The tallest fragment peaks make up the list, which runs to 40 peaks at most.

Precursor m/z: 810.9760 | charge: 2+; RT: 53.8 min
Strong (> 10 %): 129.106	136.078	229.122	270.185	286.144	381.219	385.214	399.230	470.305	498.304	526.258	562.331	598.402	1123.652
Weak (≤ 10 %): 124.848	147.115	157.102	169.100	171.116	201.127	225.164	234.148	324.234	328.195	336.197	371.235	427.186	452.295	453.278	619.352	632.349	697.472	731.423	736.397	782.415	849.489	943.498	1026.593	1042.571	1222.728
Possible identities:
- LGVEVPAEEVPIIQK | 0.99
Formula: C74H125N17O23
Calculated mass: 1619.9134 Da
Mass error: +14.8 ppm
Matched intensity: 76%
Backbone bonds with an ion: 8 of 14
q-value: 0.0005
Protein: Pyruvate kinase (pyk, A0A1D2LXA8)
Species: Brochothrix thermosphacta
Neutral mass: 1619.937 Da
Stretches of unproven order: L1-G2, A7-E9, P11-Q14
Labelled peaks: 147.115 -> y1+ +K; 598.402 -> y5+; 697.472 -> y6+ +V; 1026.593 -> y9+ +AEE; 1123.652 -> y10+ +P; 562.331 -> y10++; 1222.728 -> y11+ +V; 171.116 -> b2+ +LG; 270.185 -> b3+ +V; 399.230 -> b4+ +E; 498.304 -> b5+ +V; 371.235 -> y3-NH3+; 381.219 -> b4-H2O+; 470.305 -> a5+; 169.100 -> int. PA; 201.127 -> int. VE-CO; 229.122 -> int. VE; 286.144 -> int. GVE; 324.234 -> int. PII; 385.214 -> int. GVEV; 427.186 -> int. PAEE; 452.295 -> int. PIIQ; 526.258 -> int. PAEEV

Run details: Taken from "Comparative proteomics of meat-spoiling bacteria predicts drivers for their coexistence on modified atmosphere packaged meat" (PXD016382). Recorded for this sample: material: bacterial cells; medium: meat simulation medium; time: exponential growth phase. Enzymatic digestion was performed using trypsin. Acquisition details: instrument Q Exactive HF-X, fragmentation HCD.